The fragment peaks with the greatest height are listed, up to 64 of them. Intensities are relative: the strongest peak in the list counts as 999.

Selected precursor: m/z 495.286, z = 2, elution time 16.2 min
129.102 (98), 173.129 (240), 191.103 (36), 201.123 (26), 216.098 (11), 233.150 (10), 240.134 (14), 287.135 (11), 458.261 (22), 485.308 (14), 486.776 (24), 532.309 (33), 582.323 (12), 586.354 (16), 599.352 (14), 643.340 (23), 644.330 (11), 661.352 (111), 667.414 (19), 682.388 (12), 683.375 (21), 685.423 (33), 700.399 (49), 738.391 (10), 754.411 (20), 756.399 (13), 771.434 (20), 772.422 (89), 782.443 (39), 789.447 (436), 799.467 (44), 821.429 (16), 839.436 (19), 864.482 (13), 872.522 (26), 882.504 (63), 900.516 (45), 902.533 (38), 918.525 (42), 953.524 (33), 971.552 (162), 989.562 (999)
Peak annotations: 191.103 is y2, 532.309 is y5, 661.352 is y6, 789.447 is y7, 902.533 is y8, 201.123 is b2, 458.261 is b4, 586.354 is b5, 685.423 is b6, 799.467 is b7, 900.516 is b8, 287.135 is y3-H2O, 643.340 is y6-H2O, 644.330 is y6-NH3, 771.434 is y7-H2O, 772.422 is y7-NH3, 667.414 is b6-H2O, 782.443 is b7-NH3, 882.504 is b8-H2O, 173.129 is a2, 872.522 is a8, 486.776 is p-NH3(2+), 989.562 is p, 216.098 is internal NT, 485.308 is internal KEKV
Peptide candidates:
- SLKEKVNTA: near certain, 99%
Molecular formula: C42H76N12O15; Share of listed intensity explained: 81%; Bonds covered: 8 of 8; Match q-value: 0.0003; From protein: Cytosolic phospholipase A2 (PLA2G4A, P47712); Location: 314-322; Measured neutral mass: 988.557 Da

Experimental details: Sample species: Homo sapiens. Recorded for this sample: material: primary tumor tissue (colon); clinical group: colorectal adenocarcinoma; extract: HLA class I peptides (W6/32 immunoprecipitation). Enzyme: none (no digestion step). Data acquired on Orbitrap Ascend.